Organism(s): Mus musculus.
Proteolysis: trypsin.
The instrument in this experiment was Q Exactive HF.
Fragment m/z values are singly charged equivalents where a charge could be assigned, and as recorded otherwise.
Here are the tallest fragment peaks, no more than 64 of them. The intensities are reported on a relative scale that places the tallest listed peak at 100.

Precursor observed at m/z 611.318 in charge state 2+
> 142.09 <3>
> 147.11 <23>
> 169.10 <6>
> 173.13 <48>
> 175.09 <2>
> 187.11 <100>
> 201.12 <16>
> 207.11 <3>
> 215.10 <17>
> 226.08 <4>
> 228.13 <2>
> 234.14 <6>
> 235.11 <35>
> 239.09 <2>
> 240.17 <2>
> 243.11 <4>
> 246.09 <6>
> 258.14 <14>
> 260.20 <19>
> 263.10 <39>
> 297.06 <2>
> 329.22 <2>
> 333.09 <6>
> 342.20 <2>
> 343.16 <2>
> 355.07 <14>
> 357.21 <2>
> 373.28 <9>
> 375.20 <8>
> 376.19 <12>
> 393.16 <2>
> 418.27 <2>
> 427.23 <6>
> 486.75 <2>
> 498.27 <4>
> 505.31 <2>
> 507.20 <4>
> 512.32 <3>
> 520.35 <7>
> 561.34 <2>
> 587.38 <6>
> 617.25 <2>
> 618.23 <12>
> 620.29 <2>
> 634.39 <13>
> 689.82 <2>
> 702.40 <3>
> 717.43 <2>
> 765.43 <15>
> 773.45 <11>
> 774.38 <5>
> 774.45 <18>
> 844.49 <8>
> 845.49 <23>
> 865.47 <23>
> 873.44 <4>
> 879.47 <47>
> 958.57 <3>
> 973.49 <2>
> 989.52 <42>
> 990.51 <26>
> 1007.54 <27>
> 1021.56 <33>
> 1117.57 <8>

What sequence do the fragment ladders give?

Precursor neutral mass is 1220.621 Da (m/z 611.318, charge state 2+).

Stepping through the y ions from the C-terminus, beginning from water plus a proton (19.018):
y1 147.11: +128.09 = K
y2 260.20: +113.09 = L/I
y3 373.28: +113.08 = L/I
y4 520.35: +147.07 = F
y5 634.39: +114.04 = N
y6 765.43: +131.04 = M
y7 879.47: +114.04 = N
y8 1007.54: +128.07 = Q
The whole peptide (MH+) lies 214.09 above the last y ion, matching a gap that fits D + V (order open)

b series read N-terminus first; origin at a proton (1.007):
b2 215.10: +214.09 = a gap that fits D + V (order open)
b3 343.16: +128.06 = Q

From these steps alone: <gap 214.09>QNMNFLLK. Mass does not tell L from I, so L stands for either.

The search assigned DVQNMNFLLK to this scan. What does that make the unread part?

Gap 214.09 -> DV (214.095)
The peptide's calculated mass is 1220.622 Da.

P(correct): 99%
Ions assigned:
- y1, 147.11
- y2, 260.20
- y3, 373.28
- y4, 520.35
- y5, 634.39
- y6, 765.43
- y7, 879.47
- y8, 1007.54
- b2, 215.10
- b3, 343.16
- y8-NH3, 990.51
- a2, 187.11
- int. NFL, 375.20
- int. MNF, 393.16
- int. NMNF, 507.20